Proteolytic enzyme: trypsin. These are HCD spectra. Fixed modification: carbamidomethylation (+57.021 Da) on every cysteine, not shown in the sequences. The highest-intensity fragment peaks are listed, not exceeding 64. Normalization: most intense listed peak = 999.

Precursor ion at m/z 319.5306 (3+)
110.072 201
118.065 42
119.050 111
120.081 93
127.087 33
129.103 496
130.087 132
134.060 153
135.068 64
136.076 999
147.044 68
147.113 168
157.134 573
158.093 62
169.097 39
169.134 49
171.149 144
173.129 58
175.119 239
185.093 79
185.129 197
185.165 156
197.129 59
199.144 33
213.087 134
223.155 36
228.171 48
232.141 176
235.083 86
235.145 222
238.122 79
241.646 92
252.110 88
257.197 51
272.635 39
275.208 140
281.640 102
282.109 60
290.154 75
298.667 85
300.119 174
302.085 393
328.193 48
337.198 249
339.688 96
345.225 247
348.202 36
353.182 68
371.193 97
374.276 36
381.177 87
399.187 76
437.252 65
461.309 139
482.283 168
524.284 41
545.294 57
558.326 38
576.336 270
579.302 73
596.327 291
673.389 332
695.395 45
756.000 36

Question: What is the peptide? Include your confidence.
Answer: ALVPDSVKK [very strong, 99%]

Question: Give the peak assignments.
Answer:
129.103 → y1-18
130.087 → y1-17
147.113 → y1
157.134 → a2
185.129 → b2
257.197 → y2-18
275.208 → y2
282.109 → PDS-18 internal
300.119 → PDS internal
328.193 → y6-18^2
337.198 → y6^2
374.276 → y3
399.187 → VPDS internal
461.309 → y4
558.326 → y5-18
576.336 → y5
673.389 → y6

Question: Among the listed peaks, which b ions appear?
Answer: b2.